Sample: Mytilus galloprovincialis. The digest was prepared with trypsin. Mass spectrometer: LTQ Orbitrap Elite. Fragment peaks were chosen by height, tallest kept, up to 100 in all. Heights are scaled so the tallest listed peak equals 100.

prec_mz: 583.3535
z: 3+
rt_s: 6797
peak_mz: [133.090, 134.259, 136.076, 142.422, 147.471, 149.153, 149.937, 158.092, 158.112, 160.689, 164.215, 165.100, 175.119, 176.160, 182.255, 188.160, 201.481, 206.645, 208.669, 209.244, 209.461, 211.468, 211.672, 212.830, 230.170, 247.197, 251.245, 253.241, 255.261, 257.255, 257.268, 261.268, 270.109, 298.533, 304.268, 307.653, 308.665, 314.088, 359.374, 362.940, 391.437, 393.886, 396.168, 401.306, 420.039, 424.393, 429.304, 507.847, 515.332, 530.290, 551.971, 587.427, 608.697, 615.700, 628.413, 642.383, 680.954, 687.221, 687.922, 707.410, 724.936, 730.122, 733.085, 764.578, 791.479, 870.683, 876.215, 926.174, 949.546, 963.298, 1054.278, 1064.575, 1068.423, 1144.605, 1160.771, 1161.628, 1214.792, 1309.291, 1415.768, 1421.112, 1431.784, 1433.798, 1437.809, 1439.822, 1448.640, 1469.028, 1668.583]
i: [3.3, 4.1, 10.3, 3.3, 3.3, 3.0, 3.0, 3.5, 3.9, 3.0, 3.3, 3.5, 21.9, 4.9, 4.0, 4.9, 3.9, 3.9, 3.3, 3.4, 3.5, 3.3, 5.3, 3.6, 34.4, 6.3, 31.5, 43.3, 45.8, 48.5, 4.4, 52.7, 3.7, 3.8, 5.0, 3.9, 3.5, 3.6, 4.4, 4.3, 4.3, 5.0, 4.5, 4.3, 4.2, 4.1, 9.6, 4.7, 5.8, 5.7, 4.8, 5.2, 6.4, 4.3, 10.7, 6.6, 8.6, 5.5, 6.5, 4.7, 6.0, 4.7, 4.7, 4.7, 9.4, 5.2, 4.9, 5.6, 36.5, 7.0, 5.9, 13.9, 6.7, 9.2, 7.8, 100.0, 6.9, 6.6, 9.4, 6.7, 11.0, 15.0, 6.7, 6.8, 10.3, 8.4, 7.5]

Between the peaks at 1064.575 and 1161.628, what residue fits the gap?
The peaks are 97.053 apart, matching proline (P) with residue mass 97.053.

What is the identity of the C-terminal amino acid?
Arginine [R].

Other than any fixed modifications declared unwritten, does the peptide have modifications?
Yes. Modification entry: a TMT 6/10/11-plex tag on the N-terminus and a TMT 6/10/11-plex tag on K1.

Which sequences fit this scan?
#1 (tmt)-K(tmt)PDGTYIINLR | high

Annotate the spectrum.
175.12 is y1 | 515.33 is y4 | 628.41 is y5 | 791.48 is y6 | 949.55 is y8 | 1064.58 is y9 | 1161.63 is y10 | 587.43 is b1 | 158.09 is y1-17 | 1144.61 is y10-17 | 270.11 is int PDG | 136.08 is imm. Y | 230.17 is tag ion

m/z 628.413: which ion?
m/z 628.413 is due to y5, that is, the last 5 residues (IINLR), charge 1+.

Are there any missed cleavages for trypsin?
The peptide contains none.

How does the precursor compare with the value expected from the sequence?
Taking 583.3539 as the calculated m/z, the error equals -0.6 ppm.

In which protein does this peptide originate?
Small ribosomal subunit protein uS2 (MGAL_10B014739, A0A8B6EKC0), residues 42 to 52.